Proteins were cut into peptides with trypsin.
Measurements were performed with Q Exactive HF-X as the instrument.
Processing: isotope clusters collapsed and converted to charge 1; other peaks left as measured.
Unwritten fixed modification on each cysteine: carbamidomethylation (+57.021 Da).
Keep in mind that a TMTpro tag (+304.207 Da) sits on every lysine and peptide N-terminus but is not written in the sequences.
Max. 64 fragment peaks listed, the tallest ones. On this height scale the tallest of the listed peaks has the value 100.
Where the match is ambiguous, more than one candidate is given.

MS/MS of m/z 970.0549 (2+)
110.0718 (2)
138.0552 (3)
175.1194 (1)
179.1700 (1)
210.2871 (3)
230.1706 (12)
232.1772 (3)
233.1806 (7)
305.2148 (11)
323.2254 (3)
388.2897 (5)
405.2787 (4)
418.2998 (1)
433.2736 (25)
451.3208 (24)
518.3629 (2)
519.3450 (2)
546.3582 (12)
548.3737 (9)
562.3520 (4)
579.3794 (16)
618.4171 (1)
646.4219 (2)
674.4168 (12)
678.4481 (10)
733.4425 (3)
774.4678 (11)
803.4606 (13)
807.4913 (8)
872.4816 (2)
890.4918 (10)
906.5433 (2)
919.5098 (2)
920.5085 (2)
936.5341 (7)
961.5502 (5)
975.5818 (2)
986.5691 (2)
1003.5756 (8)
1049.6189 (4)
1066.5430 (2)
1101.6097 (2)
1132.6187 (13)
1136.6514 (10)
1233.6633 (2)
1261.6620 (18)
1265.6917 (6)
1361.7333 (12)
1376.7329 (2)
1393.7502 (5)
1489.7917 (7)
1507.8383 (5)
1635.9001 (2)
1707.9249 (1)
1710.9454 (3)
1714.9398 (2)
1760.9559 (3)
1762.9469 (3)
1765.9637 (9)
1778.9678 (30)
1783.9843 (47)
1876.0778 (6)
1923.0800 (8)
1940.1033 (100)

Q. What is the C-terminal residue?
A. Lysine, written K.

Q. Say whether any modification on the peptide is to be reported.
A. No modifications to list.

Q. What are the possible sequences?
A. QLQESLEEVQK [99%]

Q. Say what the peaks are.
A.
* 305.2148 = cleaved tag
* 405.2787 = a1
* 433.2736 = b1
* 451.3208 = y1
* 518.3629 = a2
* 546.3582 = b2
* 562.3520 = y2-NH3
* 579.3794 = y2
* 646.4219 = a3
* 674.4168 = b3
* 678.4481 = y3
* 803.4606 = b4
* 807.4913 = y4
* 872.4816 = b5-H2O
* 890.4918 = b5
* 919.5098 = y5-NH3
* 920.5085 = y5-NH3 isotope
* 936.5341 = y5
* 961.5502 = precursor-NH3^2
* 975.5818 = a6
* 1003.5756 = b6
* 1049.6189 = y6
* 1132.6187 = b7
* 1136.6514 = y7
* 1233.6633 = a8
* 1261.6620 = b8
* 1265.6917 = y8
* 1376.7329 = y9-NH3
* 1393.7502 = y9

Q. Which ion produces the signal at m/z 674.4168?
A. Identity of m/z 674.4168: b3 - the first 3 residues (QLQ), charge 1+.